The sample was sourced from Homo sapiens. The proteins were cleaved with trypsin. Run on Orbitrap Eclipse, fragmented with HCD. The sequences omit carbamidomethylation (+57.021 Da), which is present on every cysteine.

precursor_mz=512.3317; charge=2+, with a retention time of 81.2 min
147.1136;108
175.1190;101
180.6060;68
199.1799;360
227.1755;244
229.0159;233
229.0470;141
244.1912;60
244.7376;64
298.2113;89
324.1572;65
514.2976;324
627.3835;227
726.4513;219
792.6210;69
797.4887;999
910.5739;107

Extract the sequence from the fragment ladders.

Taking the precursor at m/z 512.3317 with its charge of 2+, we get a neutral mass of 1022.649 Da.

For the y series, read from the C-terminus and start from water plus a proton (19.018):
y1 175.1190: +156.1012 = R
y 514.2976: +339.1786 = an unread stretch
y 627.3835: +113.0859 = L/I
y 726.4513: +99.0678 = V
y 797.4887: +71.0374 = A
y 910.5739: +113.0852 = L/I
Beyond the last y ion, up to the whole peptide (MH+): 113.08 = L/I

b ions in order from the N-terminus, measured from a proton (1.007):
b2 227.1755: +226.1682 = a mass that would fit L/I + L/I
b3 298.2113: +71.0358 = A

Combined: LLAVL[339.1786 Da]R. These steps give only the mass of each gap. Each L may be isoleucine.

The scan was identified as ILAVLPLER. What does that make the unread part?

The gap of 339.1786 is PLE, calculated 339.179.
Whole peptide: calculated 1022.649 Da, measured 1022.649.

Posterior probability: 99%
Annotation: 175.1190 [y_1 +R], 514.2976 [y_4 +PLE], 627.3835 [y_5 +L], 726.4513 [y_6 +V], 797.4887 [y_7 +A], 910.5739 [y_8 +L], 227.1755 [b_2 +IL], 298.2113 [b_3 +A], 199.1799 [a_2]